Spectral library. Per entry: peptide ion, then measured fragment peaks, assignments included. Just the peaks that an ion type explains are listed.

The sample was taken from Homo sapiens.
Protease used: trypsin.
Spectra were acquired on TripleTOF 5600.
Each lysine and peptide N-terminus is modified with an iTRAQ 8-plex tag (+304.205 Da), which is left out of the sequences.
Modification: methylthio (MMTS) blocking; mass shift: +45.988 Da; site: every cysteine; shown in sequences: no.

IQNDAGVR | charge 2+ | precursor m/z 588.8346
productMz:1176.659, int:100, assignment:precursor
productMz:402.246, int:38, assignment:y4
productMz:759.379, int:16, assignment:y7
productMz:418.296, int:14, assignment:b1
productMz:175.120, int:12, assignment:y1
productMz:775.426, int:11, assignment:b4
productMz:903.479, int:5, assignment:b6
productMz:631.316, int:5, assignment:y6
productMz:742.359, int:4, assignment:y7-NH3
productMz:158.092, int:4, assignment:y1-NH3
productMz:580.314, int:3, assignment:precursor-NH3++
productMz:331.210, int:3, assignment:y3
productMz:546.357, int:3, assignment:b2
productMz:614.295, int:3, assignment:y6-NH3
productMz:517.276, int:3, assignment:y5
productMz:385.219, int:2, assignment:y4-NH3
productMz:358.135, int:2, assignment:int. QND
productMz:1002.542, int:2, assignment:b7
productMz:244.093, int:1, assignment:int. DAG
productMz:314.184, int:1, assignment:y3-NH3
productMz:660.398, int:1, assignment:b3
productMz:579.820, int:1, assignment:precursor-H2O++
productMz:846.471, int:1, assignment:b5
Conf.: 0.99

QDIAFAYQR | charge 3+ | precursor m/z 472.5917
productMz:548.296, int:100, assignment:b2
productMz:537.279, int:35, assignment:y4
productMz:684.346, int:35, assignment:y5
productMz:755.382, int:34, assignment:y6
productMz:433.267, int:30, assignment:b1
productMz:136.077, int:27, assignment:imm. Y
productMz:466.241, int:23, assignment:y3
productMz:305.212, int:19, assignment:intact tag
productMz:175.119, int:19, assignment:y1
productMz:191.119, int:18, assignment:int. AF-CO
productMz:661.374, int:16, assignment:b3
productMz:732.410, int:14, assignment:b4
productMz:219.114, int:14, assignment:int. AF
productMz:286.152, int:10, assignment:y2-NH3
productMz:292.131, int:6, assignment:int. YQ
productMz:290.153, int:6, assignment:int. AFA
productMz:207.113, int:6, assignment:int. AY-CO
productMz:303.180, int:6, assignment:y2
productMz:449.215, int:5, assignment:y3-NH3
productMz:158.094, int:5, assignment:y1-NH3
productMz:738.359, int:4, assignment:y6-NH3
productMz:531.269, int:4, assignment:b2-NH3
productMz:101.072, int:3, assignment:imm. Q
productMz:520.253, int:3, assignment:y4-NH3
productMz:405.273, int:3, assignment:a1
productMz:235.109, int:2, assignment:int. AY
productMz:363.167, int:2, assignment:int. AYQ
productMz:667.311, int:2, assignment:y5-NH3
productMz:633.385, int:2, assignment:a3
productMz:382.176, int:1, assignment:int. FAY
productMz:983.494, int:1, assignment:y8
Conf.: 0.99

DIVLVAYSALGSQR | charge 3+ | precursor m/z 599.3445
productMz:632.382, int:100, assignment:b3
productMz:420.239, int:50, assignment:b1
productMz:136.075, int:40, assignment:imm. Y
productMz:718.374, int:33, assignment:y7
productMz:447.228, int:30, assignment:y4
productMz:915.578, int:27, assignment:b6
productMz:560.315, int:27, assignment:y5
productMz:844.539, int:25, assignment:b5
productMz:533.329, int:20, assignment:b2
productMz:286.153, int:15, assignment:y2-NH3
productMz:604.407, int:15, assignment:a3
productMz:631.344, int:10, assignment:y6
productMz:1051.564, int:10, assignment:y10
Conf.: 0.99

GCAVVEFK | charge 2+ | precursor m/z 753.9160
productMz:1506.830, int:100, assignment:precursor
productMz:582.267, int:14, assignment:b3
productMz:681.330, int:13, assignment:b4
productMz:305.214, int:13, assignment:intact tag
productMz:451.321, int:10, assignment:y1
productMz:780.395, int:9, assignment:b5
productMz:511.226, int:8, assignment:b2
productMz:362.233, int:8, assignment:b1
productMz:826.508, int:4, assignment:y4
productMz:1056.525, int:4, assignment:b7
productMz:554.275, int:3, assignment:a3
Conf.: 0.99